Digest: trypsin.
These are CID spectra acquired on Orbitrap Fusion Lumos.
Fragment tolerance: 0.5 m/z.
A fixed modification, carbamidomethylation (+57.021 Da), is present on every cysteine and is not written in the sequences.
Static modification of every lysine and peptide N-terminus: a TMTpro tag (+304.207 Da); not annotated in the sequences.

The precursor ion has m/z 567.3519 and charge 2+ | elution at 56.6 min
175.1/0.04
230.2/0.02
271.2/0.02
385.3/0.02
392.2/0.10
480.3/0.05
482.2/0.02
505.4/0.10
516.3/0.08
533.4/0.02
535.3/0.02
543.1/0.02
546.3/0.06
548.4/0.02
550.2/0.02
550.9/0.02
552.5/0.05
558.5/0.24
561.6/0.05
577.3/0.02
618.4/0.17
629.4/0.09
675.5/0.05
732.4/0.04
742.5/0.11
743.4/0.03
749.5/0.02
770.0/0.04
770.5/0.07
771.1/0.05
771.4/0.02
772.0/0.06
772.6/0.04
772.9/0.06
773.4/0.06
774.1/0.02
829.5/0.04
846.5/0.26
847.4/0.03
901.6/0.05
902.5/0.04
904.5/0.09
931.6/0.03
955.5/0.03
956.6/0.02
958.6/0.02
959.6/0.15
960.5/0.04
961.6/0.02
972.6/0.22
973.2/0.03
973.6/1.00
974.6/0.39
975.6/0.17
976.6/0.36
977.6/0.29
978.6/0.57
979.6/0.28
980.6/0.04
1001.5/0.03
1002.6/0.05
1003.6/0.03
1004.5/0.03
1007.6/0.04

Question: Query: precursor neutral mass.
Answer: Evaluating 2 × (m/z − 1.00728) gives 1132.689 Da.

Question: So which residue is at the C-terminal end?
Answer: Arginine, i.e. R.

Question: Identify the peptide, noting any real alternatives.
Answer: SLLGGNIR
Confidence: secure

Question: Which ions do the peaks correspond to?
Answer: y(1) at 175.1, y(5) at 516.3, y(6) at 629.4, y(7) at 742.5, b(1) at 392.2, b(2) at 505.4, b(3) at 618.4, b(4) at 675.5, b(5) at 732.4, b(6) at 846.5, b(7) at 959.6, y(2)-NH3 at 271.2, y(3)-NH3 at 385.3, b(6)-NH3 at 829.5, a(7) at 931.6, p-H2O++ at 558.5, y(7) isotope at 743.4, b(6) isotope at 847.4, b(7) isotope at 960.5

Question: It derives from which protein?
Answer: Fatty acid CoA ligase Acsl3 (ACSL3, O95573), residues 439 to 446.

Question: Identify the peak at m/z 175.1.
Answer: The ion at m/z 175.1 is y(1), corresponding to the last residue (R), charge 1+.